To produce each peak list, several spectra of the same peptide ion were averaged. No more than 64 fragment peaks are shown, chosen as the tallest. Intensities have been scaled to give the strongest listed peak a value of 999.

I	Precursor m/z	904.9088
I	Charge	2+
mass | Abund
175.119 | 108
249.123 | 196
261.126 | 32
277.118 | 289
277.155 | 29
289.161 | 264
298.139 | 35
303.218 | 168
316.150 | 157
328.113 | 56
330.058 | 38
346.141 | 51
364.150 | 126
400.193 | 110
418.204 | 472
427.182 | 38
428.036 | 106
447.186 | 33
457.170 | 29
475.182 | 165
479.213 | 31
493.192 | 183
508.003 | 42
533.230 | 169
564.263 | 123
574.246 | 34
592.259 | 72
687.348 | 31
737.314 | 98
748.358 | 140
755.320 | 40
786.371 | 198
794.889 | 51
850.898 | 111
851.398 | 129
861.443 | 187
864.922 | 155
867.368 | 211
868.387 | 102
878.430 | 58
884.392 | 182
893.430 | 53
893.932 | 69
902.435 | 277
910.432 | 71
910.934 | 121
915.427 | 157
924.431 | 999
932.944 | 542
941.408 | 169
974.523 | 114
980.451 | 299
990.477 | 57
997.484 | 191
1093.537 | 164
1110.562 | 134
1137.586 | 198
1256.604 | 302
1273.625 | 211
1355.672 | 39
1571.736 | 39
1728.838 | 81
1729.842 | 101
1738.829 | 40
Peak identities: y1 = 175.119 | a2 = 249.123 | b2 = 277.118 | y3 = 289.161 | int(SEV-H2O) = 298.139 | int(SEV) = 316.150 | b3-H2O = 346.141 | b3 = 364.150 | y4-H2O = 400.193 | y4 = 418.204 | b4-H2O = 475.182 | b4 = 493.192 | y5 = 533.230 | a5 = 564.263 | b5-H2O = 574.246 | b5 = 592.259 | y7 = 748.358 | y8 = 861.443 | y9 = 974.523
Best match: FESEVY(+79.97)ILSKDEGGR - 0.60 or FES(+79.97)EVYILSKDEGGR - 0.40
The site of the modification is ambiguous.

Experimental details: Organism of origin: Escherichia coli. The experiment used HCD for fragmentation.